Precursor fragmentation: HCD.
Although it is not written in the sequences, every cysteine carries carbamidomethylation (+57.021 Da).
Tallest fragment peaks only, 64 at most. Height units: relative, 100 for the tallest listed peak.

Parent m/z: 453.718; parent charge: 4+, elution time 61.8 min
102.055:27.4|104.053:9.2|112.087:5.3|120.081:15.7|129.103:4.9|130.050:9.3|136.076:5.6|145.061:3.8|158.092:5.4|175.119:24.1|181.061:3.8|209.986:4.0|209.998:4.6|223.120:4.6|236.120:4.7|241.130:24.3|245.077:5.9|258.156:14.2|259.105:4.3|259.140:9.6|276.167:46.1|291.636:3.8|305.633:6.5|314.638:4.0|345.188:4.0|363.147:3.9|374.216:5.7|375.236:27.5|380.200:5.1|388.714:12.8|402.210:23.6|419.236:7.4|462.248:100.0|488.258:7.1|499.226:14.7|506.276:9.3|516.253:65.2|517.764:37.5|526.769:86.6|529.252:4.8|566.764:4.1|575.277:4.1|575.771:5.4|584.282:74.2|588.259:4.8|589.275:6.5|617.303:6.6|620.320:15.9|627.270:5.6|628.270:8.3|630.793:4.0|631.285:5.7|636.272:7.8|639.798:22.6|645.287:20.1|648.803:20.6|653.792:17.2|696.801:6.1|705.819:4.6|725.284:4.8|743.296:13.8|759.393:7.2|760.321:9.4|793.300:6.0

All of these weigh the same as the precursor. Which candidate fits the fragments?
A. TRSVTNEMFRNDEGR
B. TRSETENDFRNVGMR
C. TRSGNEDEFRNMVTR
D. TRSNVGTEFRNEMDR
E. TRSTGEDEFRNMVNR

C.

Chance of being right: 0.99
What each peak is: {"imm. E": 102.055, "imm. M": 104.053, "imm. R-NH3": 112.087, "imm. F": 120.081, "int SG": 145.061, "y1-NH3": 158.092, "y1": 175.119, "b2-NH3": 241.130, "int ED": 245.077, "b2": 258.156, "int SGN": 259.105, "y2-NH3": 259.140, "y2": 276.167, "b6-NH3²⁺": 314.638, "b3": 345.188, "a4": 374.216, "y3": 375.236, "y6-NH3²⁺": 380.200, "y6²⁺": 388.714, "b4": 402.210, "y7²⁺": 462.248, "a5": 488.258, "b5-NH3": 499.226, "y4": 506.276, "b5": 516.253, "y8-H2O²⁺": 517.764, "y8²⁺": 526.769, "y9-H2O²⁺": 575.277, "y9-NH3²⁺": 575.771, "y9²⁺": 584.282, "b10-NH3²⁺": 588.259, "y5": 620.320, "b6-NH3": 628.270, "y10-H2O²⁺": 639.798, "y10²⁺": 648.803, "b11²⁺": 653.792, "y11²⁺": 705.819, "b7-NH3": 743.296, "y6-NH3": 759.393, "b7": 760.321}